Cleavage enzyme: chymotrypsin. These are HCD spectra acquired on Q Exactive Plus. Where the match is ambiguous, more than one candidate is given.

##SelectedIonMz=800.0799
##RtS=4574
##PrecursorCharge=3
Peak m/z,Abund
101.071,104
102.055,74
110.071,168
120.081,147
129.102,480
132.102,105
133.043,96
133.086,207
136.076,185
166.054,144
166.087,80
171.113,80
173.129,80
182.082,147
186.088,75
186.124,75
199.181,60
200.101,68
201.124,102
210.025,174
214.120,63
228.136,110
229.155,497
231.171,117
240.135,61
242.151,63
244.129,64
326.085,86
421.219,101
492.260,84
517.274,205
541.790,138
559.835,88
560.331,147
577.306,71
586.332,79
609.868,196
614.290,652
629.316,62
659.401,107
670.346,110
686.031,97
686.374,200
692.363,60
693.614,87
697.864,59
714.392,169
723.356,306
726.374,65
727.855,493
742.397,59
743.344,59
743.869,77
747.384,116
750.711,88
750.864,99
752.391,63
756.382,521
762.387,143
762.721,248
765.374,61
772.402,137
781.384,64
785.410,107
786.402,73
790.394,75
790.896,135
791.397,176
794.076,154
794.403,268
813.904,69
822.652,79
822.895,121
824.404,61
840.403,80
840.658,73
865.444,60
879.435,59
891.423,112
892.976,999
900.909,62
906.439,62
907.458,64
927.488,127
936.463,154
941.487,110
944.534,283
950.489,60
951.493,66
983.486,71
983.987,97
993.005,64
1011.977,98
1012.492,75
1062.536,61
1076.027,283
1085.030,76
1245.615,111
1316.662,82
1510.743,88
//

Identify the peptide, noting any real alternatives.
1. VNERN[Deamidated]ARAAVAGEDGRMIAGQVL [99%]

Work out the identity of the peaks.
y1 at 132.10; y2 at 231.17; y9 at 944.53; y12 at 1245.62; y13 at 1316.66; y18 2+ at 892.98; y19 2+ at 950.49; y20 3+ at 686.03; b2 at 214.12; b5 at 614.29; b7 2+ at 421.22; b9 2+ at 492.26; b10 2+ at 541.79; b11 2+ at 577.31; b13 2+ at 670.35; b14 2+ at 727.86; y7-NH3 at 714.39; y19-H2O 2+ at 941.49; b7-NH3 at 824.40; b17-NH3 2+ at 891.42; b21-NH3 2+ at 1076.03; a2 at 186.12; precursor-H2O 3+ at 794.08; precursor-NH3 3+ at 794.40; int(VAG) at 228.14; int(AAV) at 242.15; Q immonium at 101.07; E immonium at 102.06